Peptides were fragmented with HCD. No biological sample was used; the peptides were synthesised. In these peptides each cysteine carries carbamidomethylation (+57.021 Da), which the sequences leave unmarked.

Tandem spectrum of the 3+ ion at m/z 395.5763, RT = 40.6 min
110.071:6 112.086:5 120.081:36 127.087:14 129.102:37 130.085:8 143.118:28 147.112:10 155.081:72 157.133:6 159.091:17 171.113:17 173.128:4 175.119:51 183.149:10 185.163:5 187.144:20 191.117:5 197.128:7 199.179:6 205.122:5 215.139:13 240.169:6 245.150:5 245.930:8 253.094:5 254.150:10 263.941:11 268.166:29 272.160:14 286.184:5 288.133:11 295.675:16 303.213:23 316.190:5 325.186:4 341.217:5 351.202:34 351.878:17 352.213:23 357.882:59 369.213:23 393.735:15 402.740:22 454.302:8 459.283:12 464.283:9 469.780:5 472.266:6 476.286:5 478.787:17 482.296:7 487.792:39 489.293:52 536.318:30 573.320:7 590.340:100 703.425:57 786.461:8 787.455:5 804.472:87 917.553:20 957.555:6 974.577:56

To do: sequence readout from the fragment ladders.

Converting the precursor at m/z 395.5763 (3+) to neutral mass gives 1183.707 Da.

Here is the y series, read from the C-terminus and starting from water plus a proton (19.018):
y1 175.119: +156.101 = R
y2 303.213: +128.094 = K
y3 489.293: +186.080 = W
y4 590.340: +101.047 = T
y5 703.425: +113.085 = L/I
y6 804.472: +101.047 = T
y7 917.553: +113.081 = L/I
y8 974.577: +57.024 = G
The whole peptide (MH+) lies 210.14 above the last y ion, matching tentatively L/I + P, order unknown

Starting from a proton (1.007), the b series reads from the N-terminus:
b ion 268.166: +267.159 = unidentified residues
b ion 482.296: +214.130 = tentatively L/I + T, order unknown

So far the sequence reads [210.14]GLTLTWKR, with masses in place of the unread parts. I and L are not distinguished.

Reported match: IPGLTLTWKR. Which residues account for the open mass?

IP weighs 210.137, for the gap of 210.14.
The peptide's calculated mass is 1183.708 Da.

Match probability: 0.99
Marked peaks:
mz,ion
112.09,R-NH3 immonium
127.09,int. PG-CO
143.12,int. GL-CO
155.08,int. PG
159.09,W immonium
171.11,int. GL
175.12,y1
183.15,a2
187.14,int. LT-CO
197.13,int. LT-H2O
215.14,int. LT
240.17,a3
245.15,y3++
254.15,int. GLT-H2O
268.17,b3
272.16,int. GLT
286.18,y2-NH3
288.13,int. TW
295.68,y4++
303.21,y2
352.21,y5++
357.88,y9+++
369.21,int. PGLT
393.74,y6-H2O++
402.74,y6++
454.30,a5
459.28,y7++
464.28,b5-H2O
472.27,y3-NH3
478.79,y8-H2O++
482.30,b5
487.79,y8++
489.29,y3
536.32,y9++
590.34,y4
703.43,y5
786.46,y6-H2O
804.47,y6
917.55,y7
957.56,y8-NH3
974.58,y8